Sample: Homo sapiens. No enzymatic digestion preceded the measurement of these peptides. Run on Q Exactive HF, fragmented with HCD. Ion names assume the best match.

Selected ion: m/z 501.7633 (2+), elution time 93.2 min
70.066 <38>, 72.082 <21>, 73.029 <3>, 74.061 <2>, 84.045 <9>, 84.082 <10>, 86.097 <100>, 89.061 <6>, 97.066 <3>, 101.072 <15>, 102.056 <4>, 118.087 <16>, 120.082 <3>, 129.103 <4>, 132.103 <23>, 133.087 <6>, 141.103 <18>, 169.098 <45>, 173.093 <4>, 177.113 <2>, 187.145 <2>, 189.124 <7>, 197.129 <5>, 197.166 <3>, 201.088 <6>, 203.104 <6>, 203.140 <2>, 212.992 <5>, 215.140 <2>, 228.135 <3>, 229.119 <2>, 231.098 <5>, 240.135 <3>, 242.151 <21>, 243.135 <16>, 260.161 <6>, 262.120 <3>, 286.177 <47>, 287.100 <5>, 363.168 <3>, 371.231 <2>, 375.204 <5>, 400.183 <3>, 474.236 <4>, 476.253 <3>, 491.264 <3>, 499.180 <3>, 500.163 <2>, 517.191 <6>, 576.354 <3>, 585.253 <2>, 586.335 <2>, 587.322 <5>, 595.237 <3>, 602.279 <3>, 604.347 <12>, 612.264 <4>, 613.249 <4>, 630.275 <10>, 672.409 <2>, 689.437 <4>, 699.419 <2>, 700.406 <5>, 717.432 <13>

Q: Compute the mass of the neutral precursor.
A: Multiplying (m/z − 1.00728) by 2 gives a neutral mass of 1001.512 Da.

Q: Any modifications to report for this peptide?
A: None.

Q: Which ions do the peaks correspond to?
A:
- 132.103: y1
- 260.161: y2
- 231.098: b2
- 517.191: b5
- 630.275: b6
- 242.151: y2-H2O
- 243.135: y2-NH3
- 499.180: b5-H2O
- 500.163: b5-NH3
- 612.264: b6-H2O
- 613.249: b6-NH3
- 74.061: a1
- 203.104: a2
- 602.279: a6
- 287.100: internal DGN
- 400.183: internal DGNI
- 84.045: E-H2O immonium
- 86.097: L/I immonium
- 101.072: Q immonium
- 102.056: E immonium

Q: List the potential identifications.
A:
#1 TEDGNILQL: near certain, 99%

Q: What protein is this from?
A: DNA mismatch repair protein Mlh1 (MLH1, P40692), residues 735 to 743.